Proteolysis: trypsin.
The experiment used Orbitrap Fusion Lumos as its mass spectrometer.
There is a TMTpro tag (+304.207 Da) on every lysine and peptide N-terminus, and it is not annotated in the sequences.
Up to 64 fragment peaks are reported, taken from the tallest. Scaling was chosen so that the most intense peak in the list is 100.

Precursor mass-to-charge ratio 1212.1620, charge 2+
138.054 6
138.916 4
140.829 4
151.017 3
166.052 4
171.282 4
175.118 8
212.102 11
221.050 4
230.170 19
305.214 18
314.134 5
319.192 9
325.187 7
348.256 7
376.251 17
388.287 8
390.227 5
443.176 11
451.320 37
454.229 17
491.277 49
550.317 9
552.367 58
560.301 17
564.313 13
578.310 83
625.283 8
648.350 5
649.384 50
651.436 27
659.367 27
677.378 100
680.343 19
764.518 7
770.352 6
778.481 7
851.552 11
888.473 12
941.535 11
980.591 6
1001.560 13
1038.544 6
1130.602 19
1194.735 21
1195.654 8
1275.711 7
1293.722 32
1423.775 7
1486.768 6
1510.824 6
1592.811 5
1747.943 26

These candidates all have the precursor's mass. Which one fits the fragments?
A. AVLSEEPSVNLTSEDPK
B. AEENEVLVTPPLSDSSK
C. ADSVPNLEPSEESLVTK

C
Matched fragment ions of the b and y series: 2 for A, 2 for B and 14 for C.

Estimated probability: 0.99
Fragment annotation: 451.32 = y_1+ | 552.37 = y_2+ | 651.44 = y_3+ | 764.52 = y_4+ | 851.55 = y_5+ | 980.59 = y_6+ | 1293.72 = y_9+ | 376.25 = b_1+ | 491.28 = b_2+ | 578.31 = b_3+ | 677.38 = b_4+ | 888.47 = b_6+ | 1001.56 = b_7+ | 1130.60 = b_8+ | 1275.71 = y_9-H2O+ | 560.30 = b_3-H2O+ | 659.37 = b_4-H2O+ | 348.26 = a_1+ | 550.32 = a_3+ | 649.38 = a_4+ | 212.10 = internal PN | 314.13 = internal EPS | 325.19 = internal PNL | 443.18 = internal EPSE | 454.23 = internal PNLE | 305.21 = cleaved tag